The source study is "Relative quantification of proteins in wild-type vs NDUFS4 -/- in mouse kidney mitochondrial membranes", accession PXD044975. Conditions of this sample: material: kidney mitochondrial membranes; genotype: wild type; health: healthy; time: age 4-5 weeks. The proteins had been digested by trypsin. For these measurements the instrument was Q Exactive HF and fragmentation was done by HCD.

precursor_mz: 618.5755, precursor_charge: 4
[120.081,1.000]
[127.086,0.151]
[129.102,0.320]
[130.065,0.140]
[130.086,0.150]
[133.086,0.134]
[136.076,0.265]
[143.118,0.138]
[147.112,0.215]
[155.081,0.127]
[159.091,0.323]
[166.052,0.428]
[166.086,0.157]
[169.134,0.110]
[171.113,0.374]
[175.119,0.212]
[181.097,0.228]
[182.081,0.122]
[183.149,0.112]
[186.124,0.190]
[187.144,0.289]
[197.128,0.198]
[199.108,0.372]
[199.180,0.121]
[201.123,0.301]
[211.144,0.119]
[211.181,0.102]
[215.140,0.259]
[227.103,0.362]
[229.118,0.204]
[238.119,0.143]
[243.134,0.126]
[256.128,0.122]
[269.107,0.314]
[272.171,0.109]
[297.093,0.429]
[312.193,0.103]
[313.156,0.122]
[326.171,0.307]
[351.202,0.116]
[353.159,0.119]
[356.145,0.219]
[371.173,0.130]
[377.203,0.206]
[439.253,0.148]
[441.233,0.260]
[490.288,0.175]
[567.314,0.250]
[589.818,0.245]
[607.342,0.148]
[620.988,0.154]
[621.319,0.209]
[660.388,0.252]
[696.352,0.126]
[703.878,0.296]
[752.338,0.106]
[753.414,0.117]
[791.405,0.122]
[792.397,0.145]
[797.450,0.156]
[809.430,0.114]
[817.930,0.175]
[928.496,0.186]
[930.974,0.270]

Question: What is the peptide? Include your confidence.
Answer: {"LGPTLEPEEVVEHLMHGILTEK": "high"}

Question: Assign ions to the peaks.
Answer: [(129.102, "y1-H2O"), (130.086, "y1-NH3"), (143.118, "a2"), (147.112, "y1"), (171.113, "b2"), (238.119, "internal GPT-H2O"), (256.128, "internal GPT"), (312.193, "internal PTL"), (351.202, "b4-H2O"), (356.145, "internal EPE"), (377.203, "y3"), (441.233, "internal PTLE"), (490.288, "y4"), (589.818, "y10++"), (620.988, "y16+++"), (621.319, "y16+++ isotope"), (660.388, "y6"), (703.878, "y12++"), (753.414, "y13++"), (797.450, "y7"), (809.430, "y14-NH3++"), (817.930, "y14++"), (928.496, "y8"), (930.974, "y16++")]